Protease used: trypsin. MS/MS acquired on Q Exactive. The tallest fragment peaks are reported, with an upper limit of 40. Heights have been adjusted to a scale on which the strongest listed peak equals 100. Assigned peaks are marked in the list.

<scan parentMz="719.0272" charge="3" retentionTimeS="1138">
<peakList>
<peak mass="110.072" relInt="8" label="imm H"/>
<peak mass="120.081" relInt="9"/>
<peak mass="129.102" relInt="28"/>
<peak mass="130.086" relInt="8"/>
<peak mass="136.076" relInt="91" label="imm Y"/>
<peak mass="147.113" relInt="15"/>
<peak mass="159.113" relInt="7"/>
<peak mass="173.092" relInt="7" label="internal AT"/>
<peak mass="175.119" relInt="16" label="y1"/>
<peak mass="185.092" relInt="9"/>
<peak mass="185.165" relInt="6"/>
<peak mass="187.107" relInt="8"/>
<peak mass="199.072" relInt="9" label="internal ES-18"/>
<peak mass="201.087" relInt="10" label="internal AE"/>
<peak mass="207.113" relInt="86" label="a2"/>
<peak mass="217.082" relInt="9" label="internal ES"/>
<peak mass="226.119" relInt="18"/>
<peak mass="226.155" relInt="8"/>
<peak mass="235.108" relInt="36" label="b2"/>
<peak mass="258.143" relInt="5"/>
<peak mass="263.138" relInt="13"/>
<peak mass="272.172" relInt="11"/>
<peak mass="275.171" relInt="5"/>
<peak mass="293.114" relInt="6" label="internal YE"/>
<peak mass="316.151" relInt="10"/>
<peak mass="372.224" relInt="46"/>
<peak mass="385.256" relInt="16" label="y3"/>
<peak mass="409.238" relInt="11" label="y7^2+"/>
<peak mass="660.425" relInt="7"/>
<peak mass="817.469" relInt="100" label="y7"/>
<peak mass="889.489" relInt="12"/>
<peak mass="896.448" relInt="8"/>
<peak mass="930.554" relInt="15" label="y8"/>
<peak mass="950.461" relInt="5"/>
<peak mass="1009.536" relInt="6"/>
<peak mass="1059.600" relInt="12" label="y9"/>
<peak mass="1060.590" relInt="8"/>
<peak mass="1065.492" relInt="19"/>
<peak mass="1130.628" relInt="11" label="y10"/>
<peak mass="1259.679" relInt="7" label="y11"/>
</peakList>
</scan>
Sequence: AYESATTTAEAELPPTHPIR - good
Chemical formula: C94H147N25O33
Monoisotopic mass: 2154.0593 Da
Error: +0.2 ppm
Intensity explained: 62%
Backbone bonds with an ion: 8 of 19
Measured neutral mass: 2154.060 Da